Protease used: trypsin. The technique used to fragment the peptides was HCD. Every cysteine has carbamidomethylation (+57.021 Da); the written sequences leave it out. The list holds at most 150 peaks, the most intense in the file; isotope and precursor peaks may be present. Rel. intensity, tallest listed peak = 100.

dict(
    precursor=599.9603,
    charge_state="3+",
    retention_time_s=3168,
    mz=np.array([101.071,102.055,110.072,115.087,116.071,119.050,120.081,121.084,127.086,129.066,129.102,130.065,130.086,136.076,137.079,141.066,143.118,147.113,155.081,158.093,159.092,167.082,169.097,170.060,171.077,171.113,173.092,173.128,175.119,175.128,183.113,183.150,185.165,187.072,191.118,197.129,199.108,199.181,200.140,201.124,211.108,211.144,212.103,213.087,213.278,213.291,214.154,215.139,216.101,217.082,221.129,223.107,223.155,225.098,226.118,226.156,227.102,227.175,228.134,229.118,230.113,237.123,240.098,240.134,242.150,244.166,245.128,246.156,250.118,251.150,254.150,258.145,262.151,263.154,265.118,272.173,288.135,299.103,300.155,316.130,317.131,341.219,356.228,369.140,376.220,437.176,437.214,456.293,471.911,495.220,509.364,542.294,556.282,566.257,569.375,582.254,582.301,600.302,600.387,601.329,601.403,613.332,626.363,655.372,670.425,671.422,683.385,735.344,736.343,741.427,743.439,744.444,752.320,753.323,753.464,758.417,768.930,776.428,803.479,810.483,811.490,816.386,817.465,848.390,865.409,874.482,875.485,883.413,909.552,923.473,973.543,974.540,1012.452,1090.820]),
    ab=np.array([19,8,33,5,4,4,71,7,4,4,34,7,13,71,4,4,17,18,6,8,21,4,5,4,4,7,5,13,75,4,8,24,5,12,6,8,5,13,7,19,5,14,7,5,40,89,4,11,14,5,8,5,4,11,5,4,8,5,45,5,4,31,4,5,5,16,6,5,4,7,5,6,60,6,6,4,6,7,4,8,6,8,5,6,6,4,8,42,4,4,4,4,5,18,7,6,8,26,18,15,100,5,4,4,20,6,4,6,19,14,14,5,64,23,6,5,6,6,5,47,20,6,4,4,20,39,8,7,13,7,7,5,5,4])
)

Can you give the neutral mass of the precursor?
The value is 1796.859 Da, the product of (m/z − 1.00728) and 3.

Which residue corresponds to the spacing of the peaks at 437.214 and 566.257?
The gap equals 129.043 and corresponds to glutamate (E), which has a residue mass of 129.043.

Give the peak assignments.
101.071: a1 | 102.055: Imm-E | 120.081: Imm-F | 121.084: Imm-F M+1 | 136.076: Imm-Y | 137.079: Imm-Y M+1 | 158.093: y1-17 | 175.119: y1 | 200.140: a2 | 211.108: b2-17 | 228.134: b2 | 300.155: int(LGE) | 341.219: b3 | 437.214: y3 | 542.294: b5 | 566.257: y4 | 752.320: y6 | 753.323: y6 M+1 | 816.386: b7-18 | 865.409: y7

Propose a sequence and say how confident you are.
1. QVLNSYEVLGEEFDR - 95%

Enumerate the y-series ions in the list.
y1, y3, y4, y6 and y7.